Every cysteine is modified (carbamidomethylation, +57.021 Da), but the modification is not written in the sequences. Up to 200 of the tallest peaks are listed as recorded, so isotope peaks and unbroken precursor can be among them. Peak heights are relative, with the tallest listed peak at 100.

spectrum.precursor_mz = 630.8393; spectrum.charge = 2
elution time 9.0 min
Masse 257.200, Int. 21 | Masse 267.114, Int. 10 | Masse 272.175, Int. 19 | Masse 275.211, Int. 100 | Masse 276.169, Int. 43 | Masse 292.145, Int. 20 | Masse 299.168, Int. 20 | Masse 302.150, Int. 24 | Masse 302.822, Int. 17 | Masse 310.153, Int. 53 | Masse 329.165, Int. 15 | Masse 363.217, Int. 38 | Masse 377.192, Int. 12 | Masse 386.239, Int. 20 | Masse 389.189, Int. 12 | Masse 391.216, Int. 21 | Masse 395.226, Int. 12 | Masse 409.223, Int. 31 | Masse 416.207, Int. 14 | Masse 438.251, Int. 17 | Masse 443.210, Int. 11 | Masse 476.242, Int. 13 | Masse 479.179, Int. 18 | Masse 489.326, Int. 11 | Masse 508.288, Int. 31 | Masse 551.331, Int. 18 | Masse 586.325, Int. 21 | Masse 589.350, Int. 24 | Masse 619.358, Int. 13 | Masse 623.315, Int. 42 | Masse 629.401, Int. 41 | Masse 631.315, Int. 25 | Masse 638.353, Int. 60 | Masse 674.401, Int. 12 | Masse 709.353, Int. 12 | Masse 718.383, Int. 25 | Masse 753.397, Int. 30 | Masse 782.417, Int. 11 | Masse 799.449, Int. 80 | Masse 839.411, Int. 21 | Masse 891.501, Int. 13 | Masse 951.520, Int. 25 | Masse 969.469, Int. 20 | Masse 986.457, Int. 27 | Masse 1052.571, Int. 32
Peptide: HATVVDSFEKK
Estimated probability: 99%
PTMs: none
Formula: C56H89N15O18
Explained intensity: 48%
Cleavages seen: 7 of 10
Protein match: Dolichyl-diphosphooligosaccharide--protein glycosyltransferase subunit 1 (LOC123449792, F2ECA0)
Measured neutral mass: 1259.664 Da
Order not fixed by the main ion series: H1-A2, F8-E9
Marked peaks: 275.211 y2, 551.331 y4, 638.353 y5, 377.192 y6^2, 951.520 y8, 1052.571 y9, 310.153 b3, 409.223 b4, 508.288 b5, 623.315 b6, 986.457 b9, 257.200 y2-H2O, 386.239 y3-H2O, 292.145 b3-H2O, 391.216 b4-H2O, 839.411 b8-H2O, 479.179 internal-DSFE

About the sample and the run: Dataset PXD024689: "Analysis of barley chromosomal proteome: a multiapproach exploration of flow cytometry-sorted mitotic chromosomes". The specimen is from Hordeum vulgare. Sample conditions: strain: Morex. The proteins underwent trypsin digestion. Tandem mass spectra were obtained on maXis.